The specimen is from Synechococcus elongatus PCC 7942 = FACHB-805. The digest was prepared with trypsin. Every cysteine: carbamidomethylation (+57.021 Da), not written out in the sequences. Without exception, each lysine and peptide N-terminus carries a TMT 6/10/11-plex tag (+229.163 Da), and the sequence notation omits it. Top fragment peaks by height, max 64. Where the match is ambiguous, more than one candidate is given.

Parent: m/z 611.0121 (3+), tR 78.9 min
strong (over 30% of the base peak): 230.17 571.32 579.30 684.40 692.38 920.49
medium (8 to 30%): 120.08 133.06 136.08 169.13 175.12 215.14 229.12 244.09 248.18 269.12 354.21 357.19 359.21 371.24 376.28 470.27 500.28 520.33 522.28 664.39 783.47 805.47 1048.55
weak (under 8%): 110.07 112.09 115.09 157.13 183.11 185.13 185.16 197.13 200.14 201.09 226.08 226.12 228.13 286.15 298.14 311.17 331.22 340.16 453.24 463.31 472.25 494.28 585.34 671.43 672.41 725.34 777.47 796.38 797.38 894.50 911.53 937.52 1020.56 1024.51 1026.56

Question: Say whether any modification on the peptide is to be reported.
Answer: No, none.

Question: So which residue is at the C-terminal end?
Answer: V, that is, valine.

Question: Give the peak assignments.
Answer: b4 (692.38) | y6 (684.40) | b3 (579.30) | y5 (571.32) | b6 (920.49) | cleaved tag (230.17) | y2 (215.14) | a4 (664.39) | b5 (805.47) | DQ internal (244.09) | b7 (1048.55) | b1 (359.21) | y7 (783.47) | y4 (500.28) | IAER internal (470.27) | ID internal (229.12) | b2 (522.28) | y3 (371.24) | imm(Y) (136.08) | AER internal (357.19) | y3-NH3 (354.21) | y2-H2O (197.13) | AE internal (201.09) | imm(R-NH3) (112.09) | y8-NH3 (894.50) | IA internal (185.13) | a1 (331.22) | y8 (911.53) | ER internal (286.15) | a5 (777.47) | QV-CO internal (200.14) | y9 (1026.56) | QV internal (228.13) | IA-CO internal (157.13) | a7 (1020.56) | a2 (494.28)

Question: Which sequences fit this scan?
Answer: EYGLIDQVIAERPV, 0.99

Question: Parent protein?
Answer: ATP-dependent Clp protease proteolytic subunit 3 (clpP3, Q9L4P3), residues 186 to 199.

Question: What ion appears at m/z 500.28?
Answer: The peak at m/z 500.28 belongs to y4, i.e. the last 4 residues (ERPV), charge 1+.

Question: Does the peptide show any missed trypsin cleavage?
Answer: No site was missed.